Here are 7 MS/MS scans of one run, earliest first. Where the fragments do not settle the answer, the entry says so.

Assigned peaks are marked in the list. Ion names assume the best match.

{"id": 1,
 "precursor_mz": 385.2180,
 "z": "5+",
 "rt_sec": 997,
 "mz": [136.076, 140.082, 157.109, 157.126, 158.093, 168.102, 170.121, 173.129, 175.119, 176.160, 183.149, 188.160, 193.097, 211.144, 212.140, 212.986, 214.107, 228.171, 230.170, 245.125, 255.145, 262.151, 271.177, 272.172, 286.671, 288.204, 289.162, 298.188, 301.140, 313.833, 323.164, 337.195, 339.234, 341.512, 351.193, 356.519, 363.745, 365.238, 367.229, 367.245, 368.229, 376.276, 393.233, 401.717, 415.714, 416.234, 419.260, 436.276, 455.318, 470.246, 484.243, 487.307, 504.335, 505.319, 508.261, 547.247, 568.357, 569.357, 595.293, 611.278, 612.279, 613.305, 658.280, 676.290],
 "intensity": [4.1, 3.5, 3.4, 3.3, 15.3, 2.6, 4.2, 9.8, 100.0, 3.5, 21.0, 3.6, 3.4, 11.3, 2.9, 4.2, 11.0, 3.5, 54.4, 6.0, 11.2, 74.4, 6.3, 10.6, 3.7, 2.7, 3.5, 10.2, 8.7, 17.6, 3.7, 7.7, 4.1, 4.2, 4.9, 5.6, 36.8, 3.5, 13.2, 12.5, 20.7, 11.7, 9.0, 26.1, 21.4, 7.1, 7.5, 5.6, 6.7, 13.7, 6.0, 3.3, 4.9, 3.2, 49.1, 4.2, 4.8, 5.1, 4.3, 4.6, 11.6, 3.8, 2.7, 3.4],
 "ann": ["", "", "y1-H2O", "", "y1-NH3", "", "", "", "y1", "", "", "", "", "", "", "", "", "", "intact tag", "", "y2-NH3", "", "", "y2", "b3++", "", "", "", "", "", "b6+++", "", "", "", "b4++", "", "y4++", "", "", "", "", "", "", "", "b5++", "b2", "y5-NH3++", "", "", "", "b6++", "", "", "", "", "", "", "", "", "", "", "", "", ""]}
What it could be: {"[TMT6plex]-ADREEHTQPK[TMT6plex]PR": "99%"}

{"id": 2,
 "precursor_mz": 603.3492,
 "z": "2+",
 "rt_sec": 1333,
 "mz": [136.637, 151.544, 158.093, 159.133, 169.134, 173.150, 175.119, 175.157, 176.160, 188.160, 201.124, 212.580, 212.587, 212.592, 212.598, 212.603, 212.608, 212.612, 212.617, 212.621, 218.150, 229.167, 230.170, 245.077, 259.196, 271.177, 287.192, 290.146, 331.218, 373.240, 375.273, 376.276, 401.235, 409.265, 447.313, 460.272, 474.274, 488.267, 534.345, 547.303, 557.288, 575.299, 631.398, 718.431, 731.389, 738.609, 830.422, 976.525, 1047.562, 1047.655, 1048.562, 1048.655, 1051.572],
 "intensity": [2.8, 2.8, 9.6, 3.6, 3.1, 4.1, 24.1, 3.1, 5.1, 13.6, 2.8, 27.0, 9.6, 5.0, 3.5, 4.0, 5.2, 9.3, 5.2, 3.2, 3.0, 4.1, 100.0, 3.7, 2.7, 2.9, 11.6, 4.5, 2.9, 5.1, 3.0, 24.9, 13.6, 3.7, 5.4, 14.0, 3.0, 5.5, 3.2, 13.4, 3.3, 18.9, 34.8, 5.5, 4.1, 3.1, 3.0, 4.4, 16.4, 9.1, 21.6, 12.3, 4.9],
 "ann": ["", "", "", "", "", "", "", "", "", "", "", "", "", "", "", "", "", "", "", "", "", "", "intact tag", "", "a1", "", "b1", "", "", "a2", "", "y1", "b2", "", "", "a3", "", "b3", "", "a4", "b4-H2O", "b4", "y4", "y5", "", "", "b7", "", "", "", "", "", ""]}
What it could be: {"[TMT6plex]-GNSSGTPK[TMT6plex]": "95%"}

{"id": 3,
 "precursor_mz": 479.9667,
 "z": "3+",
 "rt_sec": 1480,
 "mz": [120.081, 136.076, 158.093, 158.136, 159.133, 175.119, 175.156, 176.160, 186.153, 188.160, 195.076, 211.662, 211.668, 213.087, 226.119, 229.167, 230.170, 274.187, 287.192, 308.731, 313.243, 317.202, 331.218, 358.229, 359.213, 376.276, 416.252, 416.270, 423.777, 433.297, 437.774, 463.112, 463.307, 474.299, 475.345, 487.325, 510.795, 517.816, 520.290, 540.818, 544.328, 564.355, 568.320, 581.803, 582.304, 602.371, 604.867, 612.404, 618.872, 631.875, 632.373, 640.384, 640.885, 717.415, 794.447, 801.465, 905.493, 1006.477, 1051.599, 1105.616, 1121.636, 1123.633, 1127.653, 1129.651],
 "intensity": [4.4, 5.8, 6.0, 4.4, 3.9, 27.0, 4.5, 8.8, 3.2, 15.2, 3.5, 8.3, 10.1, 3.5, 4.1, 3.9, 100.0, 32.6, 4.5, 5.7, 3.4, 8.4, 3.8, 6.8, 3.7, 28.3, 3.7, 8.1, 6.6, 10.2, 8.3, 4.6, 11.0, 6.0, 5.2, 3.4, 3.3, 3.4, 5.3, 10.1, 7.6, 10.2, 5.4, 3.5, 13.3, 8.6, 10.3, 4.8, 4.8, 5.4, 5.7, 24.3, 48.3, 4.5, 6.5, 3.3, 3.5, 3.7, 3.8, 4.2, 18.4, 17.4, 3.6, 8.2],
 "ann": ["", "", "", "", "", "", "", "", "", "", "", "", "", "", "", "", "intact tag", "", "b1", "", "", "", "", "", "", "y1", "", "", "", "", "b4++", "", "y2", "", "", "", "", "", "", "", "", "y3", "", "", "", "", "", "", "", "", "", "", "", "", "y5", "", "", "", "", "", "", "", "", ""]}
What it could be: {"[TMT6plex]-GK[TMT6plex]TETSK[TMT6plex]": "90%"}

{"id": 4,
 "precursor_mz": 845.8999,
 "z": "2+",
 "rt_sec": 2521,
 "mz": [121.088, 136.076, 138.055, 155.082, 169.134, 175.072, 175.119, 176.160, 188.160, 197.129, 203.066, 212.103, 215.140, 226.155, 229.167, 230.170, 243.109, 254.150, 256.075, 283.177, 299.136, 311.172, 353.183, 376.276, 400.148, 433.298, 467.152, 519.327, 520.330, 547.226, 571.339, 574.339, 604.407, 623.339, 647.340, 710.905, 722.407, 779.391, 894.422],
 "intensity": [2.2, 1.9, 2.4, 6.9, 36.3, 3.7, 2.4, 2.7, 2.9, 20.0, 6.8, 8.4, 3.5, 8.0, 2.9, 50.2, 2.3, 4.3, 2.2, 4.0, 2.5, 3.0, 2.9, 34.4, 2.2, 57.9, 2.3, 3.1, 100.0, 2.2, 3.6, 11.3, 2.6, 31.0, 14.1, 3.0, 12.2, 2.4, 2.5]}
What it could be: unidentified

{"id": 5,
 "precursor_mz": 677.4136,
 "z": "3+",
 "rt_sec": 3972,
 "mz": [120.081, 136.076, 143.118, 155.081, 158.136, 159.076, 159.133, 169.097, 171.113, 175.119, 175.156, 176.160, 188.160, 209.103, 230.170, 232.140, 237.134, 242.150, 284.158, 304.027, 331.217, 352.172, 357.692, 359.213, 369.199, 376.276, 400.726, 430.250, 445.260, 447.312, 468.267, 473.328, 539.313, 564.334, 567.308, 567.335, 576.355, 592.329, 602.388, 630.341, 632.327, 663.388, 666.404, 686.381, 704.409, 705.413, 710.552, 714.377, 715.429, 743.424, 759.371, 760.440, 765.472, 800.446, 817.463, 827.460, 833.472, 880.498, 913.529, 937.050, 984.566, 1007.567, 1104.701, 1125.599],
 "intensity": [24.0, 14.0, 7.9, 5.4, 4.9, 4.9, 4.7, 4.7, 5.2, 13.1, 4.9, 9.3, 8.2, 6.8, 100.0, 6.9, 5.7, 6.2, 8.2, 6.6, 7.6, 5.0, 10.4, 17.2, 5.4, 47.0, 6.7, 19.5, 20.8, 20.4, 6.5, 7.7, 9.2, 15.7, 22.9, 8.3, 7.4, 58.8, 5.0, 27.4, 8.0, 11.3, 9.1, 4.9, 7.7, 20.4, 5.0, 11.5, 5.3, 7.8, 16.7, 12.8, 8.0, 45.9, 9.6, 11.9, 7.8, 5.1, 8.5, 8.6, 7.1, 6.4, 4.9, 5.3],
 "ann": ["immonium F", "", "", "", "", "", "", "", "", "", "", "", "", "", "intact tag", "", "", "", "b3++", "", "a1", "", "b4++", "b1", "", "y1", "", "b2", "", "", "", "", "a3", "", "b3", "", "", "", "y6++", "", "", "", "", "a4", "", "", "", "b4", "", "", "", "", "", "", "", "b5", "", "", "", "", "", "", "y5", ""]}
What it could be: {"[TMT6plex]-EAHFLVEELK[TMT6plex]K[TMT6plex]": "99%"}

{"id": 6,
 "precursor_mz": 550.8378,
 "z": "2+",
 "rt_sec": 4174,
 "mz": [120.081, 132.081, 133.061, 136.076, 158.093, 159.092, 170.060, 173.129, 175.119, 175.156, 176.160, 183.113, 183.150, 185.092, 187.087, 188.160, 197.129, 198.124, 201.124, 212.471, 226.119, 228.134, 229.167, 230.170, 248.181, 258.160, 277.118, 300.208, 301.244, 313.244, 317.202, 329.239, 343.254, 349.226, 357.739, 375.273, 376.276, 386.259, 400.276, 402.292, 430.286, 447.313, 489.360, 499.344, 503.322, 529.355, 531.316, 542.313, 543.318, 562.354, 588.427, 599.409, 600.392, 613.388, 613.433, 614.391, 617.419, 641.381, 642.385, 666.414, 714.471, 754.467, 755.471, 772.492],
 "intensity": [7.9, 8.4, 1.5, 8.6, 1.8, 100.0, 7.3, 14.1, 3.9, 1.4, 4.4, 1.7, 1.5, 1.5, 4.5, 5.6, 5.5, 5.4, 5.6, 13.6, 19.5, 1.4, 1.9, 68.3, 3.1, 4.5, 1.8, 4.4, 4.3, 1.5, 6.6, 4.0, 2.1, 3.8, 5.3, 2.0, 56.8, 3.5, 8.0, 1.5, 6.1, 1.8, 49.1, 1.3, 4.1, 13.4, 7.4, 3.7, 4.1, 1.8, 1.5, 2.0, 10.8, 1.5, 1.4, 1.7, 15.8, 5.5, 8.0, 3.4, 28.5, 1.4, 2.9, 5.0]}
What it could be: unknown

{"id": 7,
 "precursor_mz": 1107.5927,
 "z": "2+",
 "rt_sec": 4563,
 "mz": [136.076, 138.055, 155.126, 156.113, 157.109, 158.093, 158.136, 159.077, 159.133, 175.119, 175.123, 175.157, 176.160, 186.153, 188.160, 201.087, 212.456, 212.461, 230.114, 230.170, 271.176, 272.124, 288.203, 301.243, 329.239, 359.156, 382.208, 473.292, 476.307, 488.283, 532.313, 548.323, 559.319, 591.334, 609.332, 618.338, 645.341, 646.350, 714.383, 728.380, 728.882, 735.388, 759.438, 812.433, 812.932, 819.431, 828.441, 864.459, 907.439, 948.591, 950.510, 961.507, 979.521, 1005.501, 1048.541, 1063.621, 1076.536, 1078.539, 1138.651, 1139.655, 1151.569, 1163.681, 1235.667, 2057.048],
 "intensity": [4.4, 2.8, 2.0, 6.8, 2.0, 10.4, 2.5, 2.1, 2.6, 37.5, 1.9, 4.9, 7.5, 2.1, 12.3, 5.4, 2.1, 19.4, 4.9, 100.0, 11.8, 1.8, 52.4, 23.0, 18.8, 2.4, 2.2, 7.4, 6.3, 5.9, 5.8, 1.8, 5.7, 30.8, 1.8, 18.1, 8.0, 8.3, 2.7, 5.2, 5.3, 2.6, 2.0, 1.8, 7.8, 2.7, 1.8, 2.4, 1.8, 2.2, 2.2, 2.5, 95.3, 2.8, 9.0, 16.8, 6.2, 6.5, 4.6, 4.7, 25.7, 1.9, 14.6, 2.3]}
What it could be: unassigned

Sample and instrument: The sample was taken from Mus musculus. Mice were colonized from birth with the minimal microbiota Oligo-MM with or without Extibacter muris and fed a low-fat or high-fat diet for eight weeks. Liver proteomes were measured by TMT-labelled untargeted proteomics to assess the effect of E. muris colonization. Protease used: trypsin. Instrument | Q Exactive HF.